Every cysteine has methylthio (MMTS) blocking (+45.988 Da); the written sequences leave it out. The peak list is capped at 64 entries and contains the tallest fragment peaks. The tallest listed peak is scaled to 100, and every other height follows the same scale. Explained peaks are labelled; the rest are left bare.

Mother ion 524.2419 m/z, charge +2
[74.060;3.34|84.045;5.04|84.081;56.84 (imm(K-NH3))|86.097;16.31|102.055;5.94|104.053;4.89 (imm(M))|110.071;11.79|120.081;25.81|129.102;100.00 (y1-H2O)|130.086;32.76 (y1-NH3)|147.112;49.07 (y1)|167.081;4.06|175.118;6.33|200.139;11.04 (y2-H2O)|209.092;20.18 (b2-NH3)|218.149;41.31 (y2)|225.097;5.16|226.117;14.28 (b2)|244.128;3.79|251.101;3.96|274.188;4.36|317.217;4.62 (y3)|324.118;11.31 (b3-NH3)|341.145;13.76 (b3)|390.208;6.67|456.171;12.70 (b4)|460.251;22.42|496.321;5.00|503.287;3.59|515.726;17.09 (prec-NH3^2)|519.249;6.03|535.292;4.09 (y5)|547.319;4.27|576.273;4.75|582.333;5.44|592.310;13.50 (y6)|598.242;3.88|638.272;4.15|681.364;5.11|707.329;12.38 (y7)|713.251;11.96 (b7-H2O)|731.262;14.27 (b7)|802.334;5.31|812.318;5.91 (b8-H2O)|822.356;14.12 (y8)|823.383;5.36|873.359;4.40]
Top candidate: KN[Ammonia-loss]DDGSMVAK
Est. probability: 75%
Competing matches: anything else [25%]

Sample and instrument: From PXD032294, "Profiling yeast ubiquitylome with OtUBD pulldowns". Species of origin: Saccharomyces cerevisiae. The sample: material: whole cell lysate, affinity pulldown eluate; medium: YPD; time: mid-exponential phase. Digestion of the proteins employed trypsin. Acquisition was done on Q Exactive.